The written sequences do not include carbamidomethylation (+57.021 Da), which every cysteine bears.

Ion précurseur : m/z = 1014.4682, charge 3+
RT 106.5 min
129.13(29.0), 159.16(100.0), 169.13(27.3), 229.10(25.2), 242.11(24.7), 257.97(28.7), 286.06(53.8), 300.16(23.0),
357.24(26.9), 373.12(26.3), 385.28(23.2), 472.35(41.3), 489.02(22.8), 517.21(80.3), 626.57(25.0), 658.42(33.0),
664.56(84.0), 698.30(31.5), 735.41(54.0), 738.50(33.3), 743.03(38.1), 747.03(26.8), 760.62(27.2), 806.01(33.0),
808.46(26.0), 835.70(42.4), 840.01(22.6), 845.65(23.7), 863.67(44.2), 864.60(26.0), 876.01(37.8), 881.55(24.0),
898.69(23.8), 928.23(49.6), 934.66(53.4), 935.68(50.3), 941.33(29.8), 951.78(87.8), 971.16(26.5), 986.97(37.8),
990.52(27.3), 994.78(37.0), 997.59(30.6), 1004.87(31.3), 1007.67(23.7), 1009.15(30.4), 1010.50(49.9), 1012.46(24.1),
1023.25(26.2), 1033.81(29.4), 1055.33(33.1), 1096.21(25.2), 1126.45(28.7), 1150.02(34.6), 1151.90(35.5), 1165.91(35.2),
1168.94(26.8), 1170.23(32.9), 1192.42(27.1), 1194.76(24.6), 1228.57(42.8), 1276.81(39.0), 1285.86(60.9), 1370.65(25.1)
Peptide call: DGLWDAFN(+0.98)GYHMGQTAENVAQAFQLTR
How sure: tentative
Lower-ranked matches: DGLWDAFNGYHMGQ(+0.98)TAENVAQAFQLTR (doubtful); DGLWDAFNGYHMGQTAEN(+0.98)VAQAFQLTR (doubtful)
The doubt is over which residue is modified.
Precursor neutral mass: 3040.383 Da
Marked peaks (first sequence): immonium W (159.16), y17^2 (951.78), y5 (664.56), y4 (517.21), y23^2 (1285.86), y6 (735.41), y8 (934.66), y7 (863.67), y22^2 (1228.57), b4 (472.35), y11 (1276.81), b6 (658.42), b18^2 (1004.87), y9 (1033.81), y7+i (864.60), y7-H2O (845.65)

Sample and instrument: The biological source of the sample is Methylorubrum extorquens PA1. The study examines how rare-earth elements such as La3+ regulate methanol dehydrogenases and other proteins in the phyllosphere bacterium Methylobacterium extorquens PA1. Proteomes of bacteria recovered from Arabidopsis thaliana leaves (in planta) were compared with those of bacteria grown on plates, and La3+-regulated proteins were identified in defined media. Sample conditions: strain: PA1; material: bacterial cells. Protein digestion was performed with trypsin. For these measurements the instrument was Orbitrap Fusion and fragmentation was done by HCD. Fragment m/z values are accurate only to about 0.5.